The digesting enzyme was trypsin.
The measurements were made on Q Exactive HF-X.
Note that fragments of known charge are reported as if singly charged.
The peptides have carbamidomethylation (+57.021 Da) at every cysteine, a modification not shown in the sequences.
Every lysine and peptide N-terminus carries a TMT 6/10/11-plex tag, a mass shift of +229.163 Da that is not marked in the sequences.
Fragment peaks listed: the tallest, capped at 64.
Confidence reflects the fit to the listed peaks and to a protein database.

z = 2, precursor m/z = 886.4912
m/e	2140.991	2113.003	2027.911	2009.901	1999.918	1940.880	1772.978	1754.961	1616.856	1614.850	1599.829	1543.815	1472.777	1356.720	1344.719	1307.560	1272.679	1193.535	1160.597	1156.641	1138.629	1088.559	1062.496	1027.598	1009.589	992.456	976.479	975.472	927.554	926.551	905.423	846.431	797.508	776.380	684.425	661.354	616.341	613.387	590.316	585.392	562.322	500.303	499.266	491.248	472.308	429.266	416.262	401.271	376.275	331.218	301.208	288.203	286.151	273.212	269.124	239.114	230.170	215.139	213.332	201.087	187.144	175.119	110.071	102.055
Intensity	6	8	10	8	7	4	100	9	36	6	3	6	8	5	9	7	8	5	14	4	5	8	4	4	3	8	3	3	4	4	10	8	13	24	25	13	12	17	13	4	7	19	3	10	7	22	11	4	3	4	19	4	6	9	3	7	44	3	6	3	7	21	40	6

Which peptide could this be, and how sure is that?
{"AQALAIETEAELQR": "99%"}

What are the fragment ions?
230.170,whole tag
684.425,b5
429.266,b2
175.119,y1
500.303,b3
301.208,b1
613.387,b4
797.508,b6
616.341,y5
416.262,y3
273.212,a1
1088.559,y9
1272.679,y11
846.431,y7
472.308,a3
102.055,imm(E)
286.151,y2-NH3
1356.720,b11
1138.629,b9-H2O
927.554,b7+i
1156.641,b9
401.271,a2
926.551,b7
1027.598,b8
585.392,a4
976.479,y8+i
1009.589,b8-H2O
975.472,y8

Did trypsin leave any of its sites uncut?
Zero missed sites.

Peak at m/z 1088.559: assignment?
What appears at m/z 1088.559 is y9, namely the last 9 residues (IETEAELQR), charge 1+.

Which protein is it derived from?
Major vault protein (MVP, Q14764), residues 748 to 761.

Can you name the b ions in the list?
b1, b2, b3, b4, b5, b6, b7, b8, b9 and b11.